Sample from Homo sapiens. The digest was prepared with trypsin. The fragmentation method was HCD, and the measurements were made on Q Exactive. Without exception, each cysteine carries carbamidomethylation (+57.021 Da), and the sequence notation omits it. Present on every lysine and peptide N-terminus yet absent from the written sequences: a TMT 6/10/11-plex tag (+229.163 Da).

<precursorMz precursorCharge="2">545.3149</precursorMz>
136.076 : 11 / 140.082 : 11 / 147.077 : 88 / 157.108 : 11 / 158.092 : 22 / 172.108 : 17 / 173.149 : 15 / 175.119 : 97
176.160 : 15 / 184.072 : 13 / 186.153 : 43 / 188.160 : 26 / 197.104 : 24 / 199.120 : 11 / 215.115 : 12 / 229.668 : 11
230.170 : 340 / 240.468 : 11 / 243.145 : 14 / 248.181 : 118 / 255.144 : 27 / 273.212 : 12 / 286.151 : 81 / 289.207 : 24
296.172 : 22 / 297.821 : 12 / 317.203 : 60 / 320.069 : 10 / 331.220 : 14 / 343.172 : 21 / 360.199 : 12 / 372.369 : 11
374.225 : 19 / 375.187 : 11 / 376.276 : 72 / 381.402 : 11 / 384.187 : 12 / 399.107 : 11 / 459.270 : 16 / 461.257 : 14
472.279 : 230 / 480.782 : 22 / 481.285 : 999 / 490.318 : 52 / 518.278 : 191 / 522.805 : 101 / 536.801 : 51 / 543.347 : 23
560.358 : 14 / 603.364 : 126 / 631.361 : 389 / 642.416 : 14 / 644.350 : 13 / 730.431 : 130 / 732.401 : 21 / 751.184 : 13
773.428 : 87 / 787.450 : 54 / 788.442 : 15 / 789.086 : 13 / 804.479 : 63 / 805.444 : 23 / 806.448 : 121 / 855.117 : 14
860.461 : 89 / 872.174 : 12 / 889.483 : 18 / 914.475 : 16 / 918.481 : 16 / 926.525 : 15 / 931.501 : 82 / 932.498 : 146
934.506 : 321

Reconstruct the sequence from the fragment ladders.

At charge 2+, a precursor m/z of 545.3149 gives a neutral mass of 1088.615 Da.

y series, read from the C-terminus, starting from water plus a proton (19.018):
y1 147.077: +128.059 = Q
y3 360.199: +213.122 = perhaps G + R, or N + V (order unknown)
y4 459.270: +99.071 = V
y 773.428: +314.158 = an unresolved gap
Spacing between the final y ion and MH+: 316.19 = S with the terminal +229.16

The b-ion series, read from the N-terminus, with a start of 1.007 (one proton):
b1 317.203: +316.196 = S with the terminal +229.16
b2 374.225: +57.022 = G
b3 461.257: +87.032 = S
b4 518.278: +57.021 = G
b5 631.361: +113.083 = L/I
b6 730.431: +99.070 = V
b7 787.450: +57.019 = G
Last b ion to whole peptide (MH+, less water): 284.16 = perhaps Q + R (order unknown)

The complement of y 147.077 lies 156.10 from b 787.450: R

Answer: the peptide is SGSGLVGRQ, with calculated mass 1088.614 Da. The mass differences alone cannot distinguish L from I.

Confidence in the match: confident, 99%
Ion assignments: 631.361 [b(5)], 230.170 [whole tag], 472.279 [b(8)^2], 518.278 [b(4)], 730.431 [b(6)], 603.364 [a(5)], 147.077 [y(1)], 773.428 [y(8)], 286.151 [y(2)-NH3], 317.203 [b(1)], 787.450 [b(7)], 536.801 [prec-NH3^2], 289.207 [a(1)], 343.172 [y(3)-NH3], 374.225 [b(2)], 459.270 [y(4)], 926.525 [b(8)-NH3], 461.257 [b(3)], 360.199 [y(3)]